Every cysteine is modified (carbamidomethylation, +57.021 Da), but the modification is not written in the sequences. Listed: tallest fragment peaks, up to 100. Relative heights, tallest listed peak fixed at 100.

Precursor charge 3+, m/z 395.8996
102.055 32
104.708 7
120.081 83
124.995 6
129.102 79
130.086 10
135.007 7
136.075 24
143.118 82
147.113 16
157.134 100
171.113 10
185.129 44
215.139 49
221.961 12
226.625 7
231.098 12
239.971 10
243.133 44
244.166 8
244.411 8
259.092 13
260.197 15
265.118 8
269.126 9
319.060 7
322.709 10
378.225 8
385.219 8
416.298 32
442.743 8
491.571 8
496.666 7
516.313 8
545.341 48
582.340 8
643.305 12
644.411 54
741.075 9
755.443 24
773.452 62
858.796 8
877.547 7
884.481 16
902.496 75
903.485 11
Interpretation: VALEEVERLK - 99%
Modified residues: none
Molecular formula: C52H92N14O17
Calculated monoisotopic mass: 1184.6765 Da
Mass error: +0.4 ppm
Bond coverage: 8 of 9
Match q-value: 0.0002
From protein: Plectin (Plec, Q9QXS1)
Position in protein: 2151-2160
Species: Mus musculus
Measured neutral mass: 1184.677 Da
Residues the ladder does not order: V1-A2
Explained peaks:
102.06	immonium E
129.10	y1-H2O
130.09	y1-NH3
143.12	a2
147.11	y1
157.13	int. AL-CO
171.11	b2
185.13	int. AL
215.14	int. LE-CO
231.10	int. EE-CO
243.13	int. LE
259.09	int. EE
260.20	y2
322.71	y5 2+
378.23	y6-H2O 2+
385.22	int. VER
416.30	y3
442.74	y7-H2O 2+
545.34	y4
644.41	y5
755.44	y6-H2O
773.45	y6
884.48	y7-H2O
902.50	y7

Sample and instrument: Origin (species): Mus musculus. Experimental condition: fraction: SAX fraction pH 11. Cleavage enzyme: trypsin. Fragmentation: HCD.